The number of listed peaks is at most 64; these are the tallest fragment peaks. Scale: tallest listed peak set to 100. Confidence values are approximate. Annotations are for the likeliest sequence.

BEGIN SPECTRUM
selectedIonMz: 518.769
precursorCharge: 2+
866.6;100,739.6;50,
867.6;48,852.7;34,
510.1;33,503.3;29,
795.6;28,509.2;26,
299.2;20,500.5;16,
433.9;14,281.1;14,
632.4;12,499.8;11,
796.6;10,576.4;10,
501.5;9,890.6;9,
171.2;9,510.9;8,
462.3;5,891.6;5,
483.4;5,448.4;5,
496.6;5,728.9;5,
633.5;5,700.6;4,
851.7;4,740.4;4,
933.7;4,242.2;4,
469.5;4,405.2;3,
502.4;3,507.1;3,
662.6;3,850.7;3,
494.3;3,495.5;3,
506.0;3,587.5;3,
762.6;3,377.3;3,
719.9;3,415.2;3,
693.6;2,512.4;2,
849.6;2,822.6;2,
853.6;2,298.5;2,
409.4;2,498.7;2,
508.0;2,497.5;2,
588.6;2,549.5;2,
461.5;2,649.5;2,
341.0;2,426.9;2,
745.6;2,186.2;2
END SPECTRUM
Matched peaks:
y5	632.4
y6 +Y	795.6
y7 +A	866.6
y7^2	433.9
y8^2 +V	483.4
b2 +AV	171.2
b3 +A	242.2
b4 +Y	405.2
b6 +DE	649.5
b7 +L	762.6
b8 +Q	890.6
y7-17	849.6
p-18^2	510.1
y5 M+1	633.5
y6 M+1	796.6
y7 M+1	867.6
b8 M+1	891.6
Best candidate: AVAYDELQK
Posterior probability: 99%
Modifications: none; Formula: C46H73N11O16; Explained intensity: 47%; Bonds covered: 7 of 8; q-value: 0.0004; Protein match: Lipoyl-binding domain-containing protein (SELMODRAFT_438632, D8QX63); Protein positions: 148-156; Species: Selaginella moellendorffii; Measured neutral mass: 1035.523 Da; Residues whose order the peaks leave open: D5-E6

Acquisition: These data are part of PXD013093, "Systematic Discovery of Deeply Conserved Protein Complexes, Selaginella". Sampled organism(s): Selaginella moellendorffii. Sample details: run type: fraction series; material: green tissue; extract: native protein extract, size exclusion chromatography; fraction: SEC fraction 05. Digestion protease: trypsin. Spectra from Orbitrap Fusion Lumos. Fragments were measured at unit resolution, so match them within 0.5 m/z.